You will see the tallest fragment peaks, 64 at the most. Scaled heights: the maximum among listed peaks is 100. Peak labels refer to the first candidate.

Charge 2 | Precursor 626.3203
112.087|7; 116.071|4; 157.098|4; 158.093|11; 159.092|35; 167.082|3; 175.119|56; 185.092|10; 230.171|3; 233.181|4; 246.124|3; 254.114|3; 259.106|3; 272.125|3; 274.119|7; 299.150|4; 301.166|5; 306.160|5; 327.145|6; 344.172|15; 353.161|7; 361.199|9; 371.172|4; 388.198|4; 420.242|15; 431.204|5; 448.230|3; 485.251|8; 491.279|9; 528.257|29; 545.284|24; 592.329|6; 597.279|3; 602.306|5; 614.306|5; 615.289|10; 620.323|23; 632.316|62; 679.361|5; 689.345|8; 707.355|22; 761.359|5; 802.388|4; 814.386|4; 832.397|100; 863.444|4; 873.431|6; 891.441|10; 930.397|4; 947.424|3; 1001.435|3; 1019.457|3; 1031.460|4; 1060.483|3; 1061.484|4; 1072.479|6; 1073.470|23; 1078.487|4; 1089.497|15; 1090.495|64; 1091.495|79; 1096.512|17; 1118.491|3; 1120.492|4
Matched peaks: 175.119 y1, 361.199 y2, 448.230 y3, 545.284 y4, 632.316 y5, 761.359 y6, 832.397 y7, 420.242 b1, 491.279 b2, 620.323 b3, 707.355 b4, 891.441 b6, 158.093 y1-NH3, 344.172 y2-NH3, 431.204 y3-NH3, 528.257 y4-NH3, 614.306 y5-H2O, 615.289 y5-NH3, 814.386 y7-H2O, 602.306 b3-H2O, 689.345 b4-H2O, 873.431 b6-H2O, 592.329 a3, 679.361 a4, 863.444 a6, 157.098 int SP-CO, 167.082 int SP-H2O, 185.092 int SP, 246.124 int SW-CO, 254.114 int SPS-H2O, 272.125 int SPS, 274.119 int SW, 353.161 int PSW-H2O, 371.172 int PSW, 112.087 imm R-NH3, 159.092 imm W
Call: (tmtpro)-DAESPSWR (almost certain)
Modified residues: a TMTpro tag on the N-terminus
Elemental formula: C48[13C]7H83N13[15N]2O18
Precursor mass error: +3.5 ppm
Cleavages seen: 7 of 7
Protein: Unconventional myosin-Ic (Myo1c, Q9WTI7)
Protein positions: 405-412
Taxon: Mus musculus
Observed mass: 1250.626 Da

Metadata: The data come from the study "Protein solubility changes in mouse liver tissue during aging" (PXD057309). Species sampled: Mus musculus. Sample details: run type: fraction series; material: liver; fraction: 15. Peptides were produced with trypsin as the protease. Note that the data were acquired on Orbitrap Exploris 480 with HCD fragmentation.